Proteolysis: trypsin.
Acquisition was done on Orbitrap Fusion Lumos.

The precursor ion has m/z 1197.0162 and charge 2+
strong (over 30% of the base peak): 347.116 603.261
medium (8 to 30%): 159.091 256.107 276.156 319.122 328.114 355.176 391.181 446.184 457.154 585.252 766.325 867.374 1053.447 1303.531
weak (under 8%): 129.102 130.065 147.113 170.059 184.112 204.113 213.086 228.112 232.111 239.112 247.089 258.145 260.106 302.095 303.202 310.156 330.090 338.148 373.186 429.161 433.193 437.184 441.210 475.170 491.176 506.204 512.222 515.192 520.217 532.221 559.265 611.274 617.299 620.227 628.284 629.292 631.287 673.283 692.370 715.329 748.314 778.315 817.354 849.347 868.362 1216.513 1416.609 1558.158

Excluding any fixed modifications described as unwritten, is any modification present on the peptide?
Yes. Modification list: carbamidomethylation on C2 and carbamidomethylation on C8.

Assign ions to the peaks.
{"147.113": "y1", "276.156": "y2", "391.181": "y3", "506.204": "y4", "603.261": "y5", "766.325": "y6", "867.374": "y7", "1053.447": "y8", "1216.513": "y9", "1303.531": "y10", "1416.609": "y11", "347.116": "b2", "446.184": "b3", "559.265": "b4", "817.354": "b7", "129.102": "y1-H2O", "258.145": "y2-H2O", "585.252": "y5-H2O", "748.314": "y6-H2O", "849.347": "y7-H2O", "628.284": "b5-H2O", "319.122": "a2", "213.086": "internal PD", "232.111": "internal C[Carbamidomethyl]V-CO", "260.106": "internal C[Carbamidomethyl]V", "328.114": "internal PDD", "373.186": "internal C[Carbamidomethyl]VL", "437.184": "internal SYW", "457.154": "internal PDDE", "491.176": "internal YPDD", "159.091": "imm(W)"}

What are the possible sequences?
  WC[Carbamidomethyl]VLSGNC[Carbamidomethyl]ISYWTYPDDEK	confident, 99%

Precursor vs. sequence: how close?
Theory gives m/z 1197.0143; the error is then +1.6 ppm.

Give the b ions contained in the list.
b2, b3, b4 and b7.

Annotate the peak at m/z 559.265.
At m/z 559.265 the ion is b4, which denotes the first 4 residues (WCVL), charge 1+.